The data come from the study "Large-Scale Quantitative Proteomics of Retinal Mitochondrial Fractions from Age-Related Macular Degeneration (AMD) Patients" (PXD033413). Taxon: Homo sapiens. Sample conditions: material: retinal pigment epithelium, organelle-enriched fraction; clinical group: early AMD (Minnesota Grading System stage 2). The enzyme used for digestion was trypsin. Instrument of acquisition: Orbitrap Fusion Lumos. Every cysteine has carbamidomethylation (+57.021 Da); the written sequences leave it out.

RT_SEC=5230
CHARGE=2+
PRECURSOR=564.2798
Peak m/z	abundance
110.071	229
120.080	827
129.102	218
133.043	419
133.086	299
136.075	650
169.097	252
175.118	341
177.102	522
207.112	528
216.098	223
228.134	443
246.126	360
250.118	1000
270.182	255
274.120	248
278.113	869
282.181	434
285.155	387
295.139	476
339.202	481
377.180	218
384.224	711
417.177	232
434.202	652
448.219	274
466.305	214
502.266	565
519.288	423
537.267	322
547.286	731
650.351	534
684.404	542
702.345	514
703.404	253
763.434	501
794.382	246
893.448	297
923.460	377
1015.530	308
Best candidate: GFCIIENFK, 90%
Formula: C52H78N12O14S
Precursor error: -2.7 ppm
Intensity explained: 21%
Backbone bonds with an ion: 4 of 8
From protein: Retinaldehyde-binding protein 1 (RLBP1, P12271)
Location: 197-205
Organism: Homo sapiens
Precursor neutral mass: 1126.545 Da
Peptide ends: one end was not made by the enzyme
Interpreted peaks:
| m/z | ion |
|---|---|
| 537.267 | y_4 |
| 650.351 | y_5 |
| 763.434 | y_6 |
| 923.460 | y_7 |
| 129.102 | y_1-18 |
| 177.102 | a_2 |
| 120.080 | imm F |
| 133.043 | imm C(cam) |